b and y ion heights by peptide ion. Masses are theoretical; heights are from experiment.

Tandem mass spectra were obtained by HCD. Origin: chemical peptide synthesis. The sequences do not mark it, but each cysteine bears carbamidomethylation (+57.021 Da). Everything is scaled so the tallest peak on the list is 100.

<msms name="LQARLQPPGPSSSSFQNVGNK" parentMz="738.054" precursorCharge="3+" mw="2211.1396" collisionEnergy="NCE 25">
<mz>147.113 242.150 261.156 318.177 355.719 403.711 404.245 417.246 452.772 469.288 481.283 529.809 531.289 534.259 573.325 582.372 616.841 626.302 659.347 660.357 703.339 710.431 751.865 777.407 806.416 841.436 893.448 898.458 947.992 950.487 961.558 980.480 986.006 1033.524 1050.035 1067.512 1145.643 1154.544 1251.596 1308.618 1405.671 1502.723</mz>
<i>3 4 3 9 10 1 11 2 5 3 8 2 4 1 4 3 1 17 4 4 3 90 100 1 6 1 10 1 3 1 14 7 7 1 1 6 1 4 5 5 6 1</i>
<ann>"y1" "b2" "y2" "y3" "b6++" "y7++" "b7++" "y4" "b8++" "b4" "b9++" "b10++" "y5" "y10++" "b11++" "b5" "b12++" "y12++" "y6" "b13++" "y14++" "b6" "y15++" "b15++" "y7" "b16++" "y8" "b17++" "b18++" "y18++" "b9" "y9" "y19++" "b20++" "y20++" "y10" "b11" "y11" "y12" "y13" "y14" "y15"</ann>
</msms>

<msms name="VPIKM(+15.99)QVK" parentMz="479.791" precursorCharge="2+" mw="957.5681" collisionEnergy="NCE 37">
<mz>147.113 197.128 246.181 310.213 325.189 357.204 374.240 381.731 430.257 438.307 521.275 649.370 713.401 762.454 859.507</mz>
<i>27 22 7 2 6 7 10 10 100 2 25 75 12 42 15</i>
<ann>"y1" "b2" "y2" "b3" "y5++" "b6++" "y3" "y6++" "y7++" "b4" "y4" "y5" "b6" "y6" "y7"</ann>
</msms>

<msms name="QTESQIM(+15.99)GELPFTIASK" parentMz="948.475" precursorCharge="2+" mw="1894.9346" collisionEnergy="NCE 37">
<mz>147.113 230.114 234.145 305.182 359.156 418.266 446.188 519.314 574.247 666.382 763.435 876.519 1062.583 1209.618</mz>
<i>24 20 37 59 7 29 6 32 6 5 100 20 24 14</i>
<ann>"y1" "b2" "y2" "y3" "b3" "y4" "b4" "y5" "b5" "y6" "y7" "y8" "y10" "y11"</ann>
</msms>

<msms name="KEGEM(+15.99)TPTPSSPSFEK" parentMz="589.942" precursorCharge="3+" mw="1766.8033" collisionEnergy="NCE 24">
<mz>147.113 258.145 276.155 296.126 304.158 346.650 347.674 391.190 395.176 439.716 444.209 445.700 490.240 494.226 510.256 537.742 538.767 589.290 591.244 607.309 692.292 694.341 746.835 755.840 781.373 789.345 878.425 890.392 979.473 1074.477 1076.526 1161.509</mz>
<i>2 1 1 3 3 5 1 1 3 100 2 25 1 1 1 1 11 58 5 12 31 8 1 1 12 1 82 35 4 1 5 1</i>
<ann>"y1" "b2" "y2" "b5++" "y5++" "b6++" "y6++" "y7++" "b7++" "y8++" "b4" "b8++" "y9++" "b9++" "y4" "b10++" "y10++" "y11++" "b5" "y5" "b6" "y6" "b14++" "y14++" "y7" "b7" "y8" "b8" "y9" "b10" "y10" "b11"</ann>
</msms>

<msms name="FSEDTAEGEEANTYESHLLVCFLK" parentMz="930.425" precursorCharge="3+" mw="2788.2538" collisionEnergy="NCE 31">
<mz>147.113 235.108 260.197 364.150 407.265 479.177 567.296 580.225 651.262 666.364 704.868 755.392 779.448 780.305 812.414 847.932 892.532 912.453 976.975 1005.485 1029.591 1070.007 1116.623 1213.563 1245.666 1278.084 1322.081 1408.729 1509.777 1623.820 1694.857</mz>
<i>34 55 29 9 33 41 100 8 15 47 5 14 56 6 19 32 34 34 6 62 28 43 48 8 33 5 6 42 25 17 7</i>
<ann>"y1" "b2" "y2" "b3" "y3" "b4" "y4" "b5" "b6" "y5" "y11++" "y12++" "y6" "b7" "y13++" "y14++" "y7" "y15++" "y16++" "y17++" "y8" "y18++" "y9" "y21++" "y10" "y22++" "b23++" "y11" "y12" "y13" "y14"</ann>
</msms>